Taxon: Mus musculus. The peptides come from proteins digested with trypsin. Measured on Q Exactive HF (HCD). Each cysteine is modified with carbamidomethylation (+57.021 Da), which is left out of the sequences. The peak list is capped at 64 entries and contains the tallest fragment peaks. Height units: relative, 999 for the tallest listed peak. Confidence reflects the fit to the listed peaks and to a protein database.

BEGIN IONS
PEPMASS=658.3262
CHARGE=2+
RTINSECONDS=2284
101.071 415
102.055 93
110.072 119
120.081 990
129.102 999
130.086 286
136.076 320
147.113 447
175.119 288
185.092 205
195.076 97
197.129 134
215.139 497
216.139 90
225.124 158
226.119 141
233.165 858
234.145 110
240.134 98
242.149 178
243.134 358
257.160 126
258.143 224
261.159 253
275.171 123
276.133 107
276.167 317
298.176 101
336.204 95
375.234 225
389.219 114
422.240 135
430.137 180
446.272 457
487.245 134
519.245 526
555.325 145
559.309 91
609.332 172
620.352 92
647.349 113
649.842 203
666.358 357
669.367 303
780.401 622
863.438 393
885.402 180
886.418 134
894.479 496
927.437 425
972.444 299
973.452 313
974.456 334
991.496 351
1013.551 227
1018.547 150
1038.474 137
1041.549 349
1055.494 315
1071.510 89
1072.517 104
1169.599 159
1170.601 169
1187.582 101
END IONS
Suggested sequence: FLQM[Oxidation]NGYAVTR
Confidence: 99%
Alternatives: none in contention
Calculated monoisotopic mass: 1314.6391 Da; Mass error: -0.9 ppm; Matched intensity: 45%; Cleavages seen: 9 of 10; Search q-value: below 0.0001; Residues the ladder does not order: F1-L2
Annotated peaks:
imm Q	101.071
imm F	120.081
imm Y	136.076
y1	175.119
a2	233.165
b2	261.159
y2	276.167
y3	375.234
b3	389.219
y4	446.272
y9-H2O(2+)	519.245
y5	609.332
y6	666.358
y7	780.401
y8-CH4SO	863.438
y8	927.437
y9-CH4SO	991.496
y9-NH3	1038.474
y9	1055.494